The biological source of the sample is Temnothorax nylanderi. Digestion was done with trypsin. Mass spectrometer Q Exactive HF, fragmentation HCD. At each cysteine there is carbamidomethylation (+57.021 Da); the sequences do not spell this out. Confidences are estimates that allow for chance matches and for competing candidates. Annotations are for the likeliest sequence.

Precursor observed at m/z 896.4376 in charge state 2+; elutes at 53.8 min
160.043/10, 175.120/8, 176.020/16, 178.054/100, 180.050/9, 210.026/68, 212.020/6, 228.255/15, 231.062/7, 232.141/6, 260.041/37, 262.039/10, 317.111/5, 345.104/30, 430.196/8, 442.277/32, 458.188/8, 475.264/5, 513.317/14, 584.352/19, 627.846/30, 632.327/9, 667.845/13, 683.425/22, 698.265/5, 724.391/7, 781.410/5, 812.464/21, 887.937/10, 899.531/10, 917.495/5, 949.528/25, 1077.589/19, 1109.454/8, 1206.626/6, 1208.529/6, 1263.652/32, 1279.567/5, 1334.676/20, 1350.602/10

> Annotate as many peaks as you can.
175.120 y1+; 232.141 y2+; 442.277 y4+; 513.317 y5+; 584.352 y6+; 683.425 y7+; 812.464 y8+; 949.528 y9+; 475.264 y9++; 1077.589 y10+; 1206.626 y11+; 1263.652 y12+; 632.327 y12++; 1334.676 y13+; 667.845 y13++; 724.391 y14++; 781.410 y15++; 231.062 b2+; 345.104 b3+; 458.188 b4+; 1109.454 b10+; 1208.529 b11+; 1279.567 b12+; 1350.602 b13+; 698.265 b7-NH3+; 317.111 a3+; 430.196 a4+; 887.937 parent-NH3++

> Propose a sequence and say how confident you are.
- DDNLAGEQHEVAAPIGR: 99%

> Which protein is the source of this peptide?
Transferrin-like domain-containing protein (DBV15_07939, A0A4S2KWE0, Temnothorax longispinosus), residues 930 to 946.